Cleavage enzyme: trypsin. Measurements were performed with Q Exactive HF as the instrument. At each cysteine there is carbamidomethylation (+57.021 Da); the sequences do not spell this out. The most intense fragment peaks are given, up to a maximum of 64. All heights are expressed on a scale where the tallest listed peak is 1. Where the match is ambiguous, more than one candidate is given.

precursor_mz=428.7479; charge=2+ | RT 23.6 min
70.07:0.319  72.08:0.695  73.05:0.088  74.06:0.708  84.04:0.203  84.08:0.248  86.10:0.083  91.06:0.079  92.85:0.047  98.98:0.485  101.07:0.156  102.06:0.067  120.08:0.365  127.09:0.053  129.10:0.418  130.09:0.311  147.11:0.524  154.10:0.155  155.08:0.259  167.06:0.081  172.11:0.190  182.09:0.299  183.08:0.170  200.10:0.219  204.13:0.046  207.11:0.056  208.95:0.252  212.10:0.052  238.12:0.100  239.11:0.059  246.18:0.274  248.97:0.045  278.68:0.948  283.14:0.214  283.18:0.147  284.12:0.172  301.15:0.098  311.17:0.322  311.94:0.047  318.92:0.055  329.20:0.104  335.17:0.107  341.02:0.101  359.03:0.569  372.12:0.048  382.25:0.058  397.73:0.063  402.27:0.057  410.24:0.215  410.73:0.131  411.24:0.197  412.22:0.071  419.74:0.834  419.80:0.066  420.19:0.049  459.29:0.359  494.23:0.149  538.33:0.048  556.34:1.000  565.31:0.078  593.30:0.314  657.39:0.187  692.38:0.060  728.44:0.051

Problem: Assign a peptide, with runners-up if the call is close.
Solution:
1. QATPGGVVK (99%)

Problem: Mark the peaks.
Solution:
- 147.11: y1
- 246.18: y2
- 402.27: y4
- 459.29: y5
- 556.34: y6
- 278.68: y6^2
- 657.39: y7
- 329.20: y7^2
- 200.10: b2
- 301.15: b3
- 129.10: y1-H2O
- 130.09: y1-NH3
- 182.09: b2-H2O
- 183.08: b2-NH3
- 283.14: b3-H2O
- 284.12: b3-NH3
- 494.23: b6-H2O
- 593.30: b7-H2O
- 692.38: b8-H2O
- 101.07: a1
- 172.11: a2
- 419.74: precursor-H2O^2
- 127.09: internal PG-CO
- 155.08: internal PG
- 212.10: internal PGG
- 311.17: internal PGGV
- 410.24: internal PGGVV
- 70.07: P immonium
- 72.08: V immonium
- 74.06: T immonium
- 84.04: Q-NH3 immonium
- 84.08: K-NH3 immonium

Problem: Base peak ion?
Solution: At m/z 556.34: y6, corresponding to the last 6 residues (PGGVVK), charge 1+.

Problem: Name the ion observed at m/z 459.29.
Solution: Peak m/z 459.29 -> y5: the last 5 residues (GGVVK), charge 1+.

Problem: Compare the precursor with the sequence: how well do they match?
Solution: A theoretical m/z of 428.7480 puts the error at -0.2 ppm.